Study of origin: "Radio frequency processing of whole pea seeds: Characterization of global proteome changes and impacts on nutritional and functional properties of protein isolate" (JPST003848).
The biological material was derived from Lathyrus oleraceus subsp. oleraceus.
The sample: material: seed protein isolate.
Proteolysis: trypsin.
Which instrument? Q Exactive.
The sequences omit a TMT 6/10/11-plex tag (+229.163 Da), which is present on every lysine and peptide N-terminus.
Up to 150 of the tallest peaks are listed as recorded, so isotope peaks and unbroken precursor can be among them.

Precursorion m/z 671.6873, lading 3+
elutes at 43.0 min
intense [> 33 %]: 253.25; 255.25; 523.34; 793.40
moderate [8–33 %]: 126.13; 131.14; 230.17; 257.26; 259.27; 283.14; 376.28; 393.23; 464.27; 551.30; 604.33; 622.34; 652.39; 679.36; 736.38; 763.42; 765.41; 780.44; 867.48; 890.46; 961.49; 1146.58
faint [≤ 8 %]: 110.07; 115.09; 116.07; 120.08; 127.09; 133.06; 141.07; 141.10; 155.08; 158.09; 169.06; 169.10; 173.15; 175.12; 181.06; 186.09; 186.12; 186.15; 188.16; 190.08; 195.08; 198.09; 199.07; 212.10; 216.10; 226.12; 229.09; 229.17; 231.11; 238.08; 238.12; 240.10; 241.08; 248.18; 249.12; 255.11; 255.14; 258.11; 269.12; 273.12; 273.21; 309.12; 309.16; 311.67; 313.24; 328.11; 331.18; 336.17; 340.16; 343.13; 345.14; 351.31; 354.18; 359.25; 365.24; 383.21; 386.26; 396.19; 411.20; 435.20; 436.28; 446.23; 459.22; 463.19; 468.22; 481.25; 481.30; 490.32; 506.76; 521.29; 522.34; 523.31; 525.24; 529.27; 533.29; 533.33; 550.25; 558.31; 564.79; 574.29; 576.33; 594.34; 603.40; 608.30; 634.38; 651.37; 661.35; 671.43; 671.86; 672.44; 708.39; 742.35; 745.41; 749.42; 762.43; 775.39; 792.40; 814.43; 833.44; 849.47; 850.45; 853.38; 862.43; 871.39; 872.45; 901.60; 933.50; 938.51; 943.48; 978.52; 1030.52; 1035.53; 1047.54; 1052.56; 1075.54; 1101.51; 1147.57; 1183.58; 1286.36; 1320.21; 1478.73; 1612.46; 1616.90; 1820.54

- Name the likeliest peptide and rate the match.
  1. YASAGGGPANASQEFK, probability 99%

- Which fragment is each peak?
  120.08,imm. F
126.13,tag reporter
127.09,int(GP-CO)
131.14,tag reporter
141.10,int(PA-CO)
155.08,int(GP)
158.09,int(AN-CO)
169.10,int(PA)
186.09,int(AN)
198.09,int(SQ-H2O)
212.10,int(GGP)
216.10,int(SQ)
226.12,int(GPA)
230.17,intact tag
240.10,int(QE-H2O)
255.11,int(NAS-H2O)
258.11,int(QE)
269.12,int(GGGP)
273.12,int(NAS)
283.14,int(PAN)
340.16,int(GPAN)
345.14,int(SQE)
354.18,int(PANA)
359.25,y1-NH3
365.24,a1
376.28,y1
393.23,b1
436.28,a2
464.27,b2
523.31,a3
523.34,y2
533.29,b3-H2O
551.30,b3
594.34,a4
604.33,b4-H2O
622.34,b4
634.38,y3-H2O
651.37,a5
652.39,y3
661.35,b5-H2O
679.36,b5
708.39,a6
736.38,b6
762.43,y4-H2O
763.42,y4-NH3
765.41,a7
775.39,y14++
780.44,y4
793.40,b7
849.47,y5-H2O
850.45,y5-NH3
867.48,y5
872.45,b8-H2O
890.46,b8
933.50,a9
938.51,y6
943.48,b9-H2O
961.49,b9
1035.53,y7-NH3
1047.54,a10
1052.56,y7
1075.54,b10
1146.58,b11
1147.57,b11 isotope